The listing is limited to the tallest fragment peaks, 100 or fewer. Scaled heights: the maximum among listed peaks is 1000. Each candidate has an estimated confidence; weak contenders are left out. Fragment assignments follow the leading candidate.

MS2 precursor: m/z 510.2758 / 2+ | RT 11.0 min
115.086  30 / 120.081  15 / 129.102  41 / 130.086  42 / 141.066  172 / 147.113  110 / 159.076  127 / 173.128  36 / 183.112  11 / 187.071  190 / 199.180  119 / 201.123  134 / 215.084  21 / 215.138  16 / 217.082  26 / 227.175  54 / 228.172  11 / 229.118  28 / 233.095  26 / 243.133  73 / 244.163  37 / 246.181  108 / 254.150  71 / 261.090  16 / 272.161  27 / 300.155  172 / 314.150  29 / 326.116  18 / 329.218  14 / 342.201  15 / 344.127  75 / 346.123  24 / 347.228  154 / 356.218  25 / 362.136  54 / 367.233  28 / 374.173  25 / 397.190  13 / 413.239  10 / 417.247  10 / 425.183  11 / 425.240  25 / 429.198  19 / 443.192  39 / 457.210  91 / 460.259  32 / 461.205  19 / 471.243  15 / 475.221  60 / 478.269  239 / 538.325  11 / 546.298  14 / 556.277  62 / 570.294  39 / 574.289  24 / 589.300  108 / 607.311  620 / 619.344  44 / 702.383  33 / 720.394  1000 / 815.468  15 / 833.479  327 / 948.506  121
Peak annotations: 147.113 (y1 +K), 246.181 (y2 +V), 347.228 (y3 +T), 478.269 (y4 +M), 607.311 (y5 +E), 720.394 (y6 +L), 833.479 (y7 +I), 417.247 (y7 2+), 948.506 (y8 +D), 187.071 (b2 +AD), 300.155 (b3 +I), 413.239 (b4 +L), 129.102 (y1-H2O), 130.086 (y1-NH3), 228.172 (y2-H2O), 329.218 (y3-H2O), 460.259 (y4-H2O), 589.300 (y5-H2O), 702.383 (y6-H2O), 815.468 (y7-H2O), 159.076 (a2), 272.161 (a3), 173.128 (int(TV-CO)), 183.112 (int(TV-H2O)), 199.180 (int(IL-CO)), 201.123 (int(TV)), 215.084 (int(MT-H2O)), 215.138 (int(LE-CO)), 227.175 (int(IL)), 229.118 (int(DI)), 233.095 (int(MT)), 243.133 (int(LE)), 261.090 (int(EM)), 342.201 (int(DIL)), 344.127 (int(EMT-H2O)), 356.218 (int(ILE)), 362.136 (int(EMT)), 374.173 (int(LEM)), 461.205 (int(EMTV)), 471.243 (int(DILE)), 475.221 (int(LEMT))
Peptide candidates:
1. ADILEMTVK, probability 0.99
Modifications: none
Formula: C44H78N10O15S
Precursor mass error: +0.2 ppm
Matched intensity: 84%
Bonds covered: 8 of 8
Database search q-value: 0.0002
Order taken from the database: none

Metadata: The peptides come from proteins digested with trypsin. Tandem mass spectra were obtained on Orbitrap Fusion Lumos.